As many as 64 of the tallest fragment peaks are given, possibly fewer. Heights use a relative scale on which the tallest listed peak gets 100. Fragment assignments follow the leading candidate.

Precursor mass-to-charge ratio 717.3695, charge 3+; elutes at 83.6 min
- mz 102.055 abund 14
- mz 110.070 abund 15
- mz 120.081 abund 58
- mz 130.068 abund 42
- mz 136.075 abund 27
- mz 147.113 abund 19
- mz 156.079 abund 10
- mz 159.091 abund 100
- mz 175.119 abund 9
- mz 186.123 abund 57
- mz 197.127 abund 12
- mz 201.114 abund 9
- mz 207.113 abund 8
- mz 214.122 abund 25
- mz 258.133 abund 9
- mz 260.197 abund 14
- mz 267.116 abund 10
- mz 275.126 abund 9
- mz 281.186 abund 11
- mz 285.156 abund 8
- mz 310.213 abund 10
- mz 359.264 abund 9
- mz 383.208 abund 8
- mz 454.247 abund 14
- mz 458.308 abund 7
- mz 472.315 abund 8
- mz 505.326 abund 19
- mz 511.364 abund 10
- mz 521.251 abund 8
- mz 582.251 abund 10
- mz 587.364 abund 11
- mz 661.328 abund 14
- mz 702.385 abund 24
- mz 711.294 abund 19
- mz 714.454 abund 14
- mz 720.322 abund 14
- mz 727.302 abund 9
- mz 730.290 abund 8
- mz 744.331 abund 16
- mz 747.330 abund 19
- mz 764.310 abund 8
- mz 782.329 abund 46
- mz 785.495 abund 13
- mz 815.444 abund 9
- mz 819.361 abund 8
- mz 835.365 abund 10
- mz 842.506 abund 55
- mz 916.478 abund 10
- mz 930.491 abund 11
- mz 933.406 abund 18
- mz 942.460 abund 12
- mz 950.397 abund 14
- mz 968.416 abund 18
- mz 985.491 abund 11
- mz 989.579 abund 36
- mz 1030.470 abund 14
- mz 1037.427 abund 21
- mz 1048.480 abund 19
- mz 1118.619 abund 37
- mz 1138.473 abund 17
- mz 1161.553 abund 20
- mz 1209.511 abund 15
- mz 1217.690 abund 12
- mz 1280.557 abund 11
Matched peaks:
y1 147.113
y2 260.197
y3 359.264
y6 714.454
y7 785.495
y8 842.506
y9 989.579
y10 1118.619
y11 1217.690
y12++ 702.385
b2 214.122
b3 285.156
b7 747.330
b8 933.406
a2 186.123
immonium E 102.055
immonium F 120.081
immonium W 159.091
Sequence: NVAGFEEWVEFGANQLVIK
Confidence: almost certain, 99%
Other possibilities: -
PTMs: none
Chemical formula: C100H148N24O29
Theoretical neutral mass: 2149.0844 Da
Error: +1.1 ppm
Intensity explained: 46%
Order taken from the database: N1-V2, G4-E7, N14-L16

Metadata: The protein sample was treated with trypsin for digestion.